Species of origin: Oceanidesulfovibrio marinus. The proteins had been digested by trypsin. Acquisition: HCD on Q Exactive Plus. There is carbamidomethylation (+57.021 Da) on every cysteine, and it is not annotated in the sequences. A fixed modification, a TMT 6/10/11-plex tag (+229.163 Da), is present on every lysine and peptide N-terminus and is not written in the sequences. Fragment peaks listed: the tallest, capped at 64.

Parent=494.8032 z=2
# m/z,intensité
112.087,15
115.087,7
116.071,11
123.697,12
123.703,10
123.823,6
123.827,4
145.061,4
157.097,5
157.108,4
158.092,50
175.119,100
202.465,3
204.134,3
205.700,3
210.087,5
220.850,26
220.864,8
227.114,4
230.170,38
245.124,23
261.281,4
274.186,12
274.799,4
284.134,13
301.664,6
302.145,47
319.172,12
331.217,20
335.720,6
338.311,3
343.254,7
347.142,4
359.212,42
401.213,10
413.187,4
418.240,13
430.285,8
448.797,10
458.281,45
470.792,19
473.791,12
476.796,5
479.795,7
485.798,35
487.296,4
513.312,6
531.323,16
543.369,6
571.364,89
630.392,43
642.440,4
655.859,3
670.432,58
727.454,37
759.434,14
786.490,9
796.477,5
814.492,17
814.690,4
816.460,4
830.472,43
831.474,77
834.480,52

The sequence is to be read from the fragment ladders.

Precursor (2+) at m/z 494.8032: neutral mass 987.592 Da.

y-ion series, C-terminus onward, starting at 19.018 (water plus a proton):
y1 175.119: +156.101 = R
y3 319.172: +144.053 = possibly G + S
y4 418.240: +99.068 = V
y5 531.323: +113.083 = L/I
y6 630.392: +99.069 = V
Final y -> MH+: 358.21 = E with the terminal +229.16

From the N-terminus, the b series, with one proton (1.007) as its origin:
b1 359.212: +358.205 = E with the terminal +229.16
b2 458.281: +99.069 = V
b3 571.364: +113.083 = L/I
b4 670.432: +99.068 = V
b5 727.454: +57.022 = G
b6 814.492: +87.038 = S
Interval from the last b ion to the full peptide (MH+ less H2O): 156.10 = R

Result: EVLVGSR, 987.592 Da (calculated). Note that the steps do not separate L from I.

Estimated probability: 0.99
Fragment matches: 112.09 -> imm R-NH3 | 145.06 -> int. GS | 157.10 -> int. VG | 157.11 -> y1-H2O | 158.09 -> y1-NH3 | 175.12 -> y1 | 230.17 -> whole tag | 245.12 -> y2-NH3 | 302.15 -> y3-NH3 | 319.17 -> y3 | 331.22 -> a1 | 359.21 -> b1 | 401.21 -> y4-NH3 | 418.24 -> y4 | 430.29 -> a2 | 458.28 -> b2 | 485.80 -> parent-H2O²⁺ | 513.31 -> y5-H2O | 531.32 -> y5 | 543.37 -> a3 | 571.36 -> b3 | 630.39 -> y6 | 642.44 -> a4 | 670.43 -> b4 | 727.45 -> b5 | 786.49 -> a6 | 796.48 -> b6-H2O | 814.49 -> b6